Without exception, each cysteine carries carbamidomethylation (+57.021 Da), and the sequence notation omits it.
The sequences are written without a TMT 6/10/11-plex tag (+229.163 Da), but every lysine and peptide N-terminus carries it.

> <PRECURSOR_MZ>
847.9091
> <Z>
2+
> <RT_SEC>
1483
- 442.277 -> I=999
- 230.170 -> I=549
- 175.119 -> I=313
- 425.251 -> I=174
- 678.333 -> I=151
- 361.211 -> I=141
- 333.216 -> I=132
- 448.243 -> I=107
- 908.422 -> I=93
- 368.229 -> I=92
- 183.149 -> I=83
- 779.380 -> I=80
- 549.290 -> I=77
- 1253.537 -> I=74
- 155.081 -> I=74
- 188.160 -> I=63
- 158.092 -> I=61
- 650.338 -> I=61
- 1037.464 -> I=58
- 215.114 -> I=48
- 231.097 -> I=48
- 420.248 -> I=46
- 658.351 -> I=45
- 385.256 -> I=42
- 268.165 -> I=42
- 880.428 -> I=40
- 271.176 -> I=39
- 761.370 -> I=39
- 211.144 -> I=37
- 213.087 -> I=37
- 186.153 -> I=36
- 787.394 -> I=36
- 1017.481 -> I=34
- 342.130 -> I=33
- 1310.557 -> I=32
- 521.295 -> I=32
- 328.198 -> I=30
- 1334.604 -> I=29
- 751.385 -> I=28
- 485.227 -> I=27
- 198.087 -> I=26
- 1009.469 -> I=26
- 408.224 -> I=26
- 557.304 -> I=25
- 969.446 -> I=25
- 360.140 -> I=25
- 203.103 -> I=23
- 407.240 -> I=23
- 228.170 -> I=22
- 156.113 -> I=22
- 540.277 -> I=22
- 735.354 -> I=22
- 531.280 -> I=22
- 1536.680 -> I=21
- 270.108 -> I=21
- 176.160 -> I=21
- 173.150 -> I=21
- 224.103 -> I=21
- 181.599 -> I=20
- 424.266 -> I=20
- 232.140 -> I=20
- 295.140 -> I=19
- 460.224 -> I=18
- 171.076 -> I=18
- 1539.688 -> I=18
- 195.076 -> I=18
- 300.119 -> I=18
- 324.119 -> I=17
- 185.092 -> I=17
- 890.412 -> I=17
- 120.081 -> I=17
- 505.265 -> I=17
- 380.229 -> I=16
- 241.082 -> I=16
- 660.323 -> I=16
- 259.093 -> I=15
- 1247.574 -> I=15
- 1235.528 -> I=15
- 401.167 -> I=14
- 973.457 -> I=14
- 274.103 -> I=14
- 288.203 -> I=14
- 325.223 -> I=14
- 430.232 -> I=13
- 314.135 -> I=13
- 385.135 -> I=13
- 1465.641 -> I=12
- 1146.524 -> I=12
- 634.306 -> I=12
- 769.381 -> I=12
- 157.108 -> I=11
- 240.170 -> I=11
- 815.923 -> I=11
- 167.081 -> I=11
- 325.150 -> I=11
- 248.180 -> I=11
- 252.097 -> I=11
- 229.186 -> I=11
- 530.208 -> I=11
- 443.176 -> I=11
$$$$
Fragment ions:
155.081 internal GP
157.108 y1-H2O
158.092 y1-NH3
175.119 y1
183.149 internal PL-CO
203.103 internal TE-CO
211.144 internal PL
213.087 internal TE-H2O
230.170 cleaved tag
231.097 internal TE
241.082 internal EE-H2O
259.093 internal EE
268.165 internal GPL
270.108 internal DGP
271.176 y2-NH3
274.103 internal TDG
288.203 y2
333.216 a1
342.130 internal ETE-H2O
360.140 internal ETE
361.211 b1
368.229 y3-NH3
385.256 y3
420.248 a2
424.266 y4-H2O
425.251 y4-NH3
430.232 b2-H2O
442.277 y4
448.243 b2
521.295 a3
531.280 b3-H2O
540.277 y5-NH3
549.290 b3
557.304 y5
650.338 a4
658.351 y6
660.323 b4-H2O
678.333 b4
751.385 a5
761.370 b5-H2O
769.381 y7-H2O
779.380 b5
787.394 y7
880.428 a6
890.412 b6-H2O
908.422 b6
1009.469 a7
1017.481 y9
1037.464 b7
1146.524 y10
1235.528 b9-H2O
1247.574 y11
1253.537 b9
1310.557 b10
1334.604 y12
Top hit: MSTETEETDGPLR, probability 99%
Modified residues: only the fixed ones
Calculated monoisotopic mass: 1693.8032 Da
Precursor mass error: +0.3 ppm
Intensity explained: 83%
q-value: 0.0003
Protein match: Ubiquitin carboxyl-terminal hydrolase 15 (Usp15, Q9R085)
Position in protein: 591-603
Species: Rattus norvegicus

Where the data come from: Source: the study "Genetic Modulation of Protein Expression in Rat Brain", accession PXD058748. Sample: Rattus norvegicus. The sample: material: whole brain. Digest: trypsin. Note that the data were acquired on Orbitrap Fusion with HCD fragmentation.